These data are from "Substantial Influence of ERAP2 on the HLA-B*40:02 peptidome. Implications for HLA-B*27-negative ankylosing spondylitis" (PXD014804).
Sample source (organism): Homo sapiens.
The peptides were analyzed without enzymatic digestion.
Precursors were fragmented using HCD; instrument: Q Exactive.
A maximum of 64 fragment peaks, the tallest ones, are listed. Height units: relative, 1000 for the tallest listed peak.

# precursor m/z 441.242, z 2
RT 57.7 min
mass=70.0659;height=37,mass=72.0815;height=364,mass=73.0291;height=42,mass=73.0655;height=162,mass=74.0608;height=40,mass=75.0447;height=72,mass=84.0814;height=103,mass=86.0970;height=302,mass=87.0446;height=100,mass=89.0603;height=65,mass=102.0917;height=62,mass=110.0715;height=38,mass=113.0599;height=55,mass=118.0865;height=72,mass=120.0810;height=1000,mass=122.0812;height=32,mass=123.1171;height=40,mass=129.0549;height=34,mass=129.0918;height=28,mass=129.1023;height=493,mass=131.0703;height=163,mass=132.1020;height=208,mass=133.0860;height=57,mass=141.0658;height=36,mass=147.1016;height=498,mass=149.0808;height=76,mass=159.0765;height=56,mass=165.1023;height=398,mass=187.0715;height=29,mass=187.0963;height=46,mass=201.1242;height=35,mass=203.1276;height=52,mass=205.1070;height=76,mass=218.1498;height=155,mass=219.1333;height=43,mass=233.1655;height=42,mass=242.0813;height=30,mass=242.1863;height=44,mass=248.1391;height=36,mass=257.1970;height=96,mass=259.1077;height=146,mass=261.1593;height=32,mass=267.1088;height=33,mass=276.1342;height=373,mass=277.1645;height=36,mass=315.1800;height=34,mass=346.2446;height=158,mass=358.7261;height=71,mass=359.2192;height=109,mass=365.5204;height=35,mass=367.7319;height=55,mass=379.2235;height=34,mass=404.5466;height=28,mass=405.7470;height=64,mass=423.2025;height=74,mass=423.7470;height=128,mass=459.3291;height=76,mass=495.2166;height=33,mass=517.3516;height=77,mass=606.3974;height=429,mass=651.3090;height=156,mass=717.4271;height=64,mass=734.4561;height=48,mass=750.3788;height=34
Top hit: HEVEVGVL (0.80); anything else (0.20)
Peak annotations: imm. V (72.0815), imm. L/I (86.0970), imm. H (110.0715), y(1) (132.1020), b(2) (267.1088), b(4) (495.2166), b(6) (651.3090), b(7) (750.3788)